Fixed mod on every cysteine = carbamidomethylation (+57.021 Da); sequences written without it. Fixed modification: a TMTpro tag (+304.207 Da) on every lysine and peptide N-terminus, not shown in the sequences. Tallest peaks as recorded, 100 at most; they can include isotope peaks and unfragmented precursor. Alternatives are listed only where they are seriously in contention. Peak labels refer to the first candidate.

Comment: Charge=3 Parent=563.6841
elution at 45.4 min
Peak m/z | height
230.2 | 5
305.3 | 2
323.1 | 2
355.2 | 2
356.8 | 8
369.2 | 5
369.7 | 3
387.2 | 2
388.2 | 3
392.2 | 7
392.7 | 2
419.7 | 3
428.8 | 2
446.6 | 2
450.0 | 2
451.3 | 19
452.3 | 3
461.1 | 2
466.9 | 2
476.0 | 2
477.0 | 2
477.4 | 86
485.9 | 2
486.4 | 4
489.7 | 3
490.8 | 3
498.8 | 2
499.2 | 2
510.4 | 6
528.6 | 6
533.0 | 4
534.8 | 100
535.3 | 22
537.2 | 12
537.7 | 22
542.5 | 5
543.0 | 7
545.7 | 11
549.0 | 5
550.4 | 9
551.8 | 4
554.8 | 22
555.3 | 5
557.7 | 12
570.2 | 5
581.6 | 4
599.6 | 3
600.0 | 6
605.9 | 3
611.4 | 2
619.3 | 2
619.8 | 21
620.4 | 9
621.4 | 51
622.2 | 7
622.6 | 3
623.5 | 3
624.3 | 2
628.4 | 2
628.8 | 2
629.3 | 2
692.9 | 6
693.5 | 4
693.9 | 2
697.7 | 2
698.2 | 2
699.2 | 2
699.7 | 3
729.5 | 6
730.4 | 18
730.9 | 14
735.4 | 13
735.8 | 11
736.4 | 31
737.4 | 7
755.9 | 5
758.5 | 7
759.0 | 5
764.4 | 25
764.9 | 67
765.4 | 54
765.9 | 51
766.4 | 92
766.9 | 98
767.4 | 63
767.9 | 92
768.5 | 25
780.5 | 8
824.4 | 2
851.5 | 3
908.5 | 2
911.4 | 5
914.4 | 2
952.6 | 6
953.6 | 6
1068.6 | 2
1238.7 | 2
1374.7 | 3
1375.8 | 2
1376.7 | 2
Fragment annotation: y1 +K 451.3, y2 +V 550.4, y3 +A 621.4, y4 +D 736.4, y5 +D 851.5, y6 +T 952.6, y6²⁺ 477.0, b3 +KTD 953.6, b4 +D 1068.6, b4²⁺ 534.8, b6 +AV 1238.7, b6²⁺ 619.8, p-H2O³⁺ 557.7, y1 13C 452.3, y3 13C 622.2
Possible peptides:
1) KTDDAVK - 99%
Modified residues: only the fixed ones; Chemical formula: C56[13C]21H132N12[15N]6O22; Explained intensity: 21%; Bonds covered: 6 of 6; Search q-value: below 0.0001; Protein match: Small secreted protein (KY5_4363, A0A291QCF2); Protein positions: 110-116; Protein's organism: Streptomyces formicae; Observed mass: 1688.030 Da; Residues the ladder does not order: none

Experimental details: Derived from Streptomyces formicae. The sample: material: whole-cell biomass; medium: SFM agar; time: 5 days growth. Protein digestion was performed with trypsin. Mass spectrometer: Orbitrap Eclipse. Fragmentation method: CID. Fragment tolerance: 0.5 m/z.